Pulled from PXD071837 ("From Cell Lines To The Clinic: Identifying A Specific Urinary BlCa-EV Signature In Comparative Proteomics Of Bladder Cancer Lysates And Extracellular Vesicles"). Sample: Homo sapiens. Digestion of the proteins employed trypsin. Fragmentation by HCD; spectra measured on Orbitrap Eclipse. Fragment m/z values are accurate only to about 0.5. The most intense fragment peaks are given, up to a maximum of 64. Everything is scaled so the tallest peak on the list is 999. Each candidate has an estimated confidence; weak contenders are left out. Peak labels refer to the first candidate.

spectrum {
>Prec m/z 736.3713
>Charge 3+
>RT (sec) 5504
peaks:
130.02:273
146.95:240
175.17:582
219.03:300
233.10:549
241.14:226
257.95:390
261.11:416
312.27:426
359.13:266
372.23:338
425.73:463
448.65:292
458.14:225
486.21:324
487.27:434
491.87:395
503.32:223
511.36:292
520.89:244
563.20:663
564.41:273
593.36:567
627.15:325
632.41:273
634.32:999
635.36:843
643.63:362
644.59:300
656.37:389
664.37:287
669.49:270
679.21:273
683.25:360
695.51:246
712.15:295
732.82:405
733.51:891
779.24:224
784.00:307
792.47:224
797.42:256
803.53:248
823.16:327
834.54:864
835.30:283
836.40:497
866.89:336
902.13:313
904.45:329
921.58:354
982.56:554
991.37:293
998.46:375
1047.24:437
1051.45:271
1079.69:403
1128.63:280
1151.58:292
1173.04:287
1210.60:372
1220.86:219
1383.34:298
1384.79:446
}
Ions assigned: 175.17 is y1 +R, 563.20 is y4 +C[Carbamidomethyl]ID, 634.32 is y5 +A, 733.51 is y6 +V, 834.54 is y7 +T, 921.58 is y8 +S, 669.49 is y12^2, 312.27 is b3 +TPL, 486.21 is b10^2, 823.16 is b17^2, 520.89 is b11-18^2
Best hit: TPLLSSLSATSNNSTVAC[Carbamidomethyl]IDR 99%
Error: +1.0 ppm
Intensity explained: 25%
Bond coverage: 9 of 20
Organism: Homo sapiens
Precursor neutral mass: 2206.092 Da
Residues the ladder does not order: T1-L3, L4-A9, S11-N13, C18-D20